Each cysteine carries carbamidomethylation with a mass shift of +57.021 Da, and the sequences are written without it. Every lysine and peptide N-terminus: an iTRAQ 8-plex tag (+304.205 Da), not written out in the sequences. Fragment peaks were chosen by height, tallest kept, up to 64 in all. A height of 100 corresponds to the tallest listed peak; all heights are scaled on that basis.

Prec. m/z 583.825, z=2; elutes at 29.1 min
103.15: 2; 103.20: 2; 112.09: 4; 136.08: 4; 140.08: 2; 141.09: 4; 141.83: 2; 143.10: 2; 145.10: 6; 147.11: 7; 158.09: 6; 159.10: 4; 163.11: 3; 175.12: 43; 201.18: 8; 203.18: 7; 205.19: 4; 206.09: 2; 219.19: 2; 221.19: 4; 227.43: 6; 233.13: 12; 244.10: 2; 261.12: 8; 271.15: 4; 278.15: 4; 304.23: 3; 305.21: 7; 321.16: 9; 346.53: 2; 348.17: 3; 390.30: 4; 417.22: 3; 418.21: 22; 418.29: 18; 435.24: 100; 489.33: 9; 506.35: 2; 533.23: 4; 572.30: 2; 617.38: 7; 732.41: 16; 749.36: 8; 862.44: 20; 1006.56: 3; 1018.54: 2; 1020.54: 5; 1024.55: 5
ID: LAQDPYR (confidence 0.85)
Formula: C45[13C]7H83N14[15N]O15
Theoretical neutral mass: 1165.6398 Da
Intensity explained: 69%
Bond coverage: 5 of 6
Neutral mass: 1165.635 Da
Order not shown by the fragments: P5-Y6
Peak identities: 112.09 = imm R-17; 136.08 = imm Y; 158.09 = y_1-17; 175.12 = y_1; 233.13 = int(PY-28); 261.12 = int(PY); 305.21 = whole tag; 321.16 = y_2-17; 390.30 = a_1; 417.22 = y_3-18; 418.21 = y_3-17; 418.29 = b_1; 435.24 = y_3; 489.33 = b_2; 533.23 = y_4-17; 617.38 = b_3; 732.41 = b_4; 749.36 = y_6

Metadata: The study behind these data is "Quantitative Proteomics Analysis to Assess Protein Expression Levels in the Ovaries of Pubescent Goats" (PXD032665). This one is from Capra hircus. Experimental condition: strain: Anhui white goat; material: ovary; itraq mix: prepubertal and pubertal ovaries. Enzyme used for proteolysis: trypsin. Spectra from Q Exactive HF.